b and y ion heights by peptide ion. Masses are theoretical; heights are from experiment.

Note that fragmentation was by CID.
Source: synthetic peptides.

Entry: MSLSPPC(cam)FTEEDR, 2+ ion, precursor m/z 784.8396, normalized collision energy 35
290.1459 = 2.7 [y2]
332.1638 = 2.7 [b3]
419.1959 = 19.2 [b4]
516.2487 = 2.7 [b5]
527.2189 = 4.1 [y8++]
548.2311 = 2.7 [y4]
619.2614 = 16.4 [y10++]
649.2787 = 5.5 [y5]
675.8033 = 11.0 [y11++]
719.3194 = 5.5 [y12++]
773.3320 = 1.4 [b7]
796.3472 = 2.7 [y6]
920.4005 = 2.7 [b8]
956.3778 = 2.7 [y7]
1021.4482 = 1.4 [b9]
1053.4305 = 15.1 [y8]
1150.4834 = 100.0 [y9]
1237.5154 = 15.1 [y10]

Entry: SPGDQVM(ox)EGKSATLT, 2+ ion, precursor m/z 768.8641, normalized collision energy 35
233.1496 = 3.2 [y2]
242.1135 = 3.2 [b3]
334.1973 = 3.2 [y3]
339.1951 = 1.6 [y7++]
357.1405 = 14.3 [b4]
405.2344 = 1.6 [y4]
485.1991 = 12.7 [b5]
492.2664 = 4.8 [y5]
523.2346 = 4.8 [b10++]
566.7506 = 17.5 [b11++]
584.2675 = 31.7 [b6]
590.7975 = 3.2 [y11++]
602.2692 = 12.7 [b12++]
620.3614 = 15.9 [y6]
648.3110 = 4.8 [y12++]
652.7930 = 28.6 [b13++]
676.8218 = 4.8 [y13++]
677.3828 = 50.8 [y7]
709.3350 = 100.0 [b14++]
725.3481 = 23.8 [y14++]
731.3029 = 25.4 [b7]
806.4254 = 20.6 [y8]
860.3455 = 31.7 [b8]
917.3669 = 11.1 [b9]
953.4608 = 38.1 [y9]
1045.4619 = 28.6 [b10]
1052.5293 = 17.5 [y10]
1132.4939 = 7.9 [b11]
1180.5878 = 11.1 [y11]
1203.5310 = 31.7 [b12]
1295.6147 = 3.2 [y12]
1304.5787 = 17.5 [b13]
1352.6362 = 6.3 [y13]

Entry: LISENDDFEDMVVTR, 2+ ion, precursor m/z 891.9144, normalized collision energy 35
276.1666 = 14.1 [y2]
314.2074 = 1.6 [b3]
375.2350 = 68.8 [y3]
425.2104 = 6.2 [y7++]
443.2500 = 6.2 [b4]
474.3035 = 50.0 [y4]
556.2581 = 6.2 [y9++]
557.2930 = 9.4 [b5]
605.3439 = 26.6 [y5]
613.7715 = 1.6 [y10++]
670.7930 = 6.2 [y11++]
672.3199 = 14.1 [b6]
720.3709 = 67.2 [y6]
735.3143 = 10.9 [y12++]
778.8303 = 100.0 [y13++]
787.3469 = 20.3 [b7]
835.3723 = 35.9 [y14++]
849.4135 = 76.6 [y7]
934.4153 = 14.1 [b8]
996.4819 = 54.7 [y8]
1063.4579 = 10.9 [b9]
1111.5088 = 54.7 [y9]
1178.4847 = 28.1 [b10]
1226.5358 = 43.8 [y10]
1309.5253 = 10.9 [b11]
1340.5787 = 50.0 [y11]
1408.5936 = 43.8 [b12]
1469.6213 = 12.5 [y12]
1507.6621 = 21.9 [b13]
1556.6533 = 85.9 [y13]
1608.7098 = 12.5 [b14]

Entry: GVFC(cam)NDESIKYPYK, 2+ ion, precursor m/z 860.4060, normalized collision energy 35
304.1656 = 3.0 [b3]
310.1761 = 3.0 [y2]
407.2289 = 58.0 [y3]
464.1962 = 2.0 [b4]
570.2922 = 52.0 [y4]
628.8115 = 6.0 [y10++]
657.2952 = 2.0 [b11++]
693.2661 = 4.0 [b6]
698.3872 = 32.0 [y5]
705.8215 = 2.0 [b12++]
708.8268 = 30.0 [y11++]
782.3610 = 100.0 [y12++]
787.3532 = 6.0 [b13++]
811.4713 = 11.0 [y6]
822.3087 = 5.0 [b7]
831.8953 = 11.0 [y13++]
898.5033 = 16.0 [y7]
909.3407 = 4.0 [b8]
1022.4247 = 10.0 [b9]
1027.5459 = 28.0 [y8]
1142.5729 = 11.0 [y9]
1150.5198 = 7.0 [b10]
1256.6157 = 18.0 [y10]
1313.5830 = 64.0 [b11]
1410.6359 = 2.0 [b12]
1416.6464 = 9.0 [y11]
1563.7148 = 6.0 [y12]
1573.6991 = 10.0 [b13]

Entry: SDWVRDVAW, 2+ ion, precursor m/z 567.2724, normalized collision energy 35
203.0663 = 2.0 [b2]
205.0972 = 34.0 [y1]
276.1343 = 28.0 [y2]
389.1456 = 8.0 [b3]
429.7089 = 2.0 [b7++]
465.2274 = 14.0 [b8++]
466.2429 = 27.0 [y7++]
488.2140 = 7.0 [b4]
490.2296 = 3.0 [y4]
523.7563 = 1.0 [y8++]
644.3151 = 5.0 [b5]
646.3307 = 16.0 [y5]
745.3992 = 11.0 [y6]
759.3420 = 2.0 [b6]
858.4105 = 48.0 [b7]
929.4476 = 100.0 [b8]
931.4785 = 8.0 [y7]

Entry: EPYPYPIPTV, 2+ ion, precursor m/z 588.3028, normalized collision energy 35
219.1339 = 3.0 [y2]
316.1867 = 73.0 [y3]
390.1660 = 1.0 [b3]
429.2708 = 5.0 [y4]
487.2187 = 2.0 [b4]
526.3235 = 8.0 [y5]
650.2820 = 8.0 [b5]
786.4396 = 2.0 [y7]
860.4189 = 100.0 [b7]
1058.5193 = 5.0 [b9]

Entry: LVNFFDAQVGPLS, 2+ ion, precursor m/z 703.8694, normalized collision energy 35
316.1867 = 15.0 [y3]
327.2027 = 7.5 [b3]
373.2082 = 60.0 [y4]
472.2766 = 42.5 [y5]
474.2711 = 15.0 [b4]
600.3351 = 87.5 [y6]
621.3395 = 42.5 [b5]
671.3723 = 45.0 [y7]
736.3665 = 40.0 [b6]
786.3992 = 45.0 [y8]
807.4036 = 65.0 [b7]
933.4677 = 72.5 [y9]
935.4622 = 50.0 [b8]
1034.5305 = 100.0 [b9]
1080.5360 = 10.0 [y10]
1091.5520 = 32.5 [b10]
1188.6047 = 5.0 [b11]

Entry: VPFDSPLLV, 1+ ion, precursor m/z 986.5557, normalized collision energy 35
344.2544 = 1.0 [y3]
441.3072 = 16.0 [y4]
459.2238 = 7.0 [b4]
528.3392 = 14.0 [y5]
546.2559 = 23.0 [b5]
643.3086 = 4.0 [b6]
756.3926 = 29.0 [b7]
790.4345 = 2.0 [y7]
869.4767 = 100.0 [b8]
887.4873 = 24.0 [y8]

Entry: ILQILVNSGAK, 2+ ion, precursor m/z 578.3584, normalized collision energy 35
218.1499 = 2.6 [y2]
227.1754 = 29.5 [b2]
275.1714 = 12.8 [y3]
288.1610 = 3.8 [y6++]
355.2340 = 68.0 [b3]
362.2034 = 64.1 [y4]
401.2451 = 2.6 [y8++]
465.2744 = 100.0 [y9++]
468.3181 = 55.1 [b4]
476.2463 = 78.2 [y5]
521.8164 = 20.5 [y10++]
680.4705 = 55.1 [b6]
688.3988 = 85.9 [y7]
794.5134 = 30.8 [b7]
801.4828 = 94.9 [y8]
881.5455 = 15.4 [b8]
929.5414 = 79.5 [y9]
938.5670 = 3.8 [b9]
1009.6041 = 19.2 [b10]
1042.6255 = 3.8 [y10]

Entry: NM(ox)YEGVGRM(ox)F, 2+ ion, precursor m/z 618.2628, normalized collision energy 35
262.0856 = 29.5 [b2]
313.1216 = 13.7 [y2]
341.6707 = 3.2 [y6++]
406.1920 = 3.2 [y7++]
425.1489 = 18.9 [b3]
462.2056 = 10.5 [b8++]
469.2228 = 21.1 [y3]
487.7237 = 25.3 [y8++]
526.2442 = 100.0 [y4]
535.7233 = 58.9 [b9++]
554.1915 = 45.3 [b4]
561.2413 = 42.1 [y9++]
611.2130 = 9.5 [b5]
625.3126 = 4.2 [y5]
682.3341 = 56.8 [y6]
710.2814 = 25.3 [b6]
767.3029 = 3.2 [b7]
811.3767 = 22.1 [y7]
923.4040 = 17.9 [b8]
974.4400 = 50.5 [y8]

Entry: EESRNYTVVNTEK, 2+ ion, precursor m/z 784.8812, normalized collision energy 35
276.1554 = 3.0 [y2]
345.1951 = 2.0 [y6++]
377.2031 = 10.0 [y3]
491.2460 = 18.0 [y4]
502.2256 = 3.0 [b4]
539.7618 = 1.0 [b9++]
590.3144 = 22.0 [y5]
596.7833 = 1.0 [b10++]
612.3226 = 2.0 [y10++]
616.2686 = 3.0 [b5]
647.3071 = 11.0 [b11++]
655.8386 = 100.0 [y11++]
689.3828 = 9.0 [y6]
711.8284 = 5.0 [b12++]
720.3599 = 23.0 [y12++]
790.4305 = 3.0 [y7]
880.3795 = 8.0 [b7]
953.4938 = 4.0 [y8]
979.4479 = 34.0 [b8]
1067.5367 = 6.0 [y9]
1078.5164 = 47.0 [b9]
1192.5593 = 18.0 [b10]
1293.6069 = 10.0 [b11]
1422.6495 = 19.0 [b12]

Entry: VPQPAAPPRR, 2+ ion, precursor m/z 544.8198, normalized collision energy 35
175.1190 = 21.0 [y1]
197.1284 = 3.0 [b2]
298.6850 = 2.0 [y5++]
325.1870 = 8.0 [b3]
331.2201 = 2.0 [y2]
334.2036 = 3.0 [y6++]
382.7299 = 58.0 [y7++]
422.2398 = 5.0 [b4]
428.2728 = 4.0 [y3]
446.7592 = 19.0 [y8++]
493.2769 = 4.0 [b5]
495.2856 = 100.0 [y9++]
525.3256 = 33.0 [y4]
564.3140 = 10.0 [b6]
596.3627 = 7.0 [y5]
667.3998 = 5.0 [y6]
764.4526 = 58.0 [y7]
892.5112 = 8.0 [y8]
914.5207 = 39.0 [b9]